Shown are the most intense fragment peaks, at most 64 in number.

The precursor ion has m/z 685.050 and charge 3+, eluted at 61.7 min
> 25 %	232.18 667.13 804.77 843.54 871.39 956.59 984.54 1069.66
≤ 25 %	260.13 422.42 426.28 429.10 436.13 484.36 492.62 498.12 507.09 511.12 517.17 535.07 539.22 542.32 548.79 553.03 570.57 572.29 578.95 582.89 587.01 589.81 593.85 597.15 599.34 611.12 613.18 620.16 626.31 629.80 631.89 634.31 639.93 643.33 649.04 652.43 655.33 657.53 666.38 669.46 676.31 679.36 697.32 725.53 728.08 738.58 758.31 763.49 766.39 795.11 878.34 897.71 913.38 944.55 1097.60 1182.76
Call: C[Carbamidomethyl]VADPGTGLILLPLTDKAAK
Reliability: strong
Chemical formula: C91H157N23O28S
Monoisotopic mass: 2052.1289 Da
Intensity explained: 42%
Bond coverage: 7 of 19
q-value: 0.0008
Organism: Pogona vitticeps
Interpreted peaks: 232.18 [a2] | 260.13 [b2] | 422.42 [y8(2+)] | 572.29 [a6] | 679.36 [parent-H2O(3+)] | 758.31 [b8] | 804.77 [y16(2+)] | 843.54 [y8] | 871.39 [b9] | 897.71 [y18(2+)] | 956.59 [y9] | 984.54 [b10] | 1069.66 [y10] | 1097.60 [b11] | 1182.76 [y11]

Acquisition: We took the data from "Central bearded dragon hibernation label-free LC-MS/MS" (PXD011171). Sample source (organism): Pogona vitticeps. The protein sample was treated with trypsin for digestion. Measurements were performed with Orbitrap Fusion Lumos as the instrument. Fragment m/z values are accurate only to about 0.5.